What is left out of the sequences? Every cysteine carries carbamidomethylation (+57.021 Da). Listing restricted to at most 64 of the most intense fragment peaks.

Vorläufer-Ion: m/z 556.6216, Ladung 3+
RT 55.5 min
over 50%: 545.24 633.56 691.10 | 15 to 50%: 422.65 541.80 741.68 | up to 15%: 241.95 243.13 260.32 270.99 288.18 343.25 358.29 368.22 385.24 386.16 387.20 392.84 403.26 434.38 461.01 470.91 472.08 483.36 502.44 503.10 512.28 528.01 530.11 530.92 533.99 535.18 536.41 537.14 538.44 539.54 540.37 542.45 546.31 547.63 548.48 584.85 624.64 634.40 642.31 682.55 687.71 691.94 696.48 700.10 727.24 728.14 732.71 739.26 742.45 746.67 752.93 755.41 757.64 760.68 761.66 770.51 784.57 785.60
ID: WTDPNNRPEQGLLK
Confidence in the match: 0.99
Lower-ranked matches: nothing close
PTMs: none; Elemental formula: C73H114N22O23; Calculated monoisotopic mass: 1666.8427 Da; Bonds covered: 6 of 13
Peak labels: b2 288.18 | b3 403.26 | y11^3 422.65 | y8^2 470.91 | y10^2 584.85 | y11^2 633.56 | y12^2 691.10 | y13^2 741.68 | y7 784.57 | y7+i 785.60

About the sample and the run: This one is from Staphylococcus aureus subsp. aureus str. Newman. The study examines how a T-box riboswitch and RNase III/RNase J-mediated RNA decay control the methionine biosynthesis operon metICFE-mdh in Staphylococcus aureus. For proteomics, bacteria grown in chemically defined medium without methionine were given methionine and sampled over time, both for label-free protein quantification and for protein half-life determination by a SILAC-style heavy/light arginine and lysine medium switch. The proteins were cleaved with trypsin. How were the ions fragmented? By CID. Expect fragment mass errors of up to 0.5 m/z.